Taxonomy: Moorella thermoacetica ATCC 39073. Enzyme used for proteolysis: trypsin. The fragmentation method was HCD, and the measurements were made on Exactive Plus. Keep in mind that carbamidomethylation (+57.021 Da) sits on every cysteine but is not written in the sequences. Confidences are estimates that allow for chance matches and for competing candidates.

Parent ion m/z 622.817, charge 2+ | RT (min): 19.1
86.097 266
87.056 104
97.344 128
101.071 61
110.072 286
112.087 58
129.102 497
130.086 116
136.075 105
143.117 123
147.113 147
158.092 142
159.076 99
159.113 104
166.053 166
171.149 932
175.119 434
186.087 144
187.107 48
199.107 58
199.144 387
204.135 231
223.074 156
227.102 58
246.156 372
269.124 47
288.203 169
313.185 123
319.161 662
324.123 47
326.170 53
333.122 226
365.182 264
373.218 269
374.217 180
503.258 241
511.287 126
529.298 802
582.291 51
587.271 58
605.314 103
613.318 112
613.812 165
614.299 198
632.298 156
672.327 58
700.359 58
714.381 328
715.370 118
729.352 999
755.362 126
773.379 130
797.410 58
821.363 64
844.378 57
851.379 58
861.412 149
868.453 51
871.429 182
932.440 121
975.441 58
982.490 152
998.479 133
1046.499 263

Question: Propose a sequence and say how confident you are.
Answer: VVNAM[+15.9949]GQPIDGK
Reliability: high, 99%

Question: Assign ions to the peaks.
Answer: 147.113: y1, 204.135: y2, 319.161: y3, 529.298: y5, 714.381: y7, 861.412: y8, 932.440: y9, 1046.499: y10, 199.144: b2, 313.185: b3, 129.102: y1-18, 130.086: y1-17, 187.107: y2-17, 511.287: y5-18, 797.410: y8-64, 844.378: y8-17, 868.453: y9-64, 982.490: y10-64, 171.149: a2, 613.812: p-18^2, 614.299: p-17^2, 158.092: internal NA-28, 186.087: internal NA, 326.170: internal PID, 333.122: internal NAM[+15.9949], 86.097: imm. L/I, 87.056: imm. N, 101.071: imm. Q
Probably mixed in: VSEREATM[+15.9949]TDPEEAQR, charge 3, m/z 622.28; its peaks: 175.119: y1, 374.217: y3, 503.258: y4, 632.298: y5, 672.327: b6, 729.352: y6, 773.379: b7